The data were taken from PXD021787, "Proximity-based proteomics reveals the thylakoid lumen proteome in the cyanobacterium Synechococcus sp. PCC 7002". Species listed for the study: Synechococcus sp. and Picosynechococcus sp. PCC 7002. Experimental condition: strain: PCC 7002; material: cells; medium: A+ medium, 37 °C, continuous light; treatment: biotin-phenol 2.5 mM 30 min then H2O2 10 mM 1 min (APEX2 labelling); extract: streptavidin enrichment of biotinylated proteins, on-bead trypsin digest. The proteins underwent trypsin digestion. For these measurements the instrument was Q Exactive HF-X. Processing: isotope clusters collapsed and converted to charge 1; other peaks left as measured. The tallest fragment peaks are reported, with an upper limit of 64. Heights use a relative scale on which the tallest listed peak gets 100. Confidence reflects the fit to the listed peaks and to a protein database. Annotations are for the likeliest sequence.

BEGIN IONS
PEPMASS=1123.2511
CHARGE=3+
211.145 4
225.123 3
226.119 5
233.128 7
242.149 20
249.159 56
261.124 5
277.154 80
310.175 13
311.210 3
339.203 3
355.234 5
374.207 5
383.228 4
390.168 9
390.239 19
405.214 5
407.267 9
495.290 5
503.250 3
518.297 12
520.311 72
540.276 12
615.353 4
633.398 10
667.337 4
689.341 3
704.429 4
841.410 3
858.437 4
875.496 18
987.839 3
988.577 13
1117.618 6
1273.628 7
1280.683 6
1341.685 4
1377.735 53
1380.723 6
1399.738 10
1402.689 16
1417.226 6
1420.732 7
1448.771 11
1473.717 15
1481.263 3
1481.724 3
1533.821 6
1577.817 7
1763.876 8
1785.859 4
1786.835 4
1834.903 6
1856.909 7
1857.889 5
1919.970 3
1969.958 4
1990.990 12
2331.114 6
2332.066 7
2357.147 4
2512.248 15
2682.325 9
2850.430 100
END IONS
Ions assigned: 310.175 y2, 520.311 y4, 633.398 y5, 704.429 y6, 875.496 y8, 988.577 y9, 1117.618 y10, 1280.683 y11, 1377.735 y12, 1448.771 y13, 1577.817 y14, 1763.876 y16, 1834.903 y17, 2512.248 y24, 2682.325 y26, 1341.685 y26 2+, 2850.430 y28, 277.154 b2, 390.239 b3, 518.297 b4, 615.353 b5, 1420.732 b14, 1533.821 b15, 1919.970 b19, 1990.990 b20, 1417.226 y28-NH3 2+, 1481.263 y29-NH3 2+, 249.159 a2, 211.145 internal-LP, 226.119 internal-QP, 233.128 internal-PY-CO, 242.149 internal-LQ, 261.124 internal-PY, 339.203 internal-LQP, 355.234 internal-ILQ, 374.207 internal-PLY, 495.290 internal-PAGLGV, 503.250 internal-PYEI
Peptide call: YILQPAGLGVGDTIIAGEEAPYEIGNALPLYK plus a sodium ion in place of a proton (+21.982 Da), site not determined
Confidence: fairly high
From protein: Large ribosomal subunit protein uL2 (rplB, B1XJT6); Position in protein: 103-134; Neutral mass: 3366.731 Da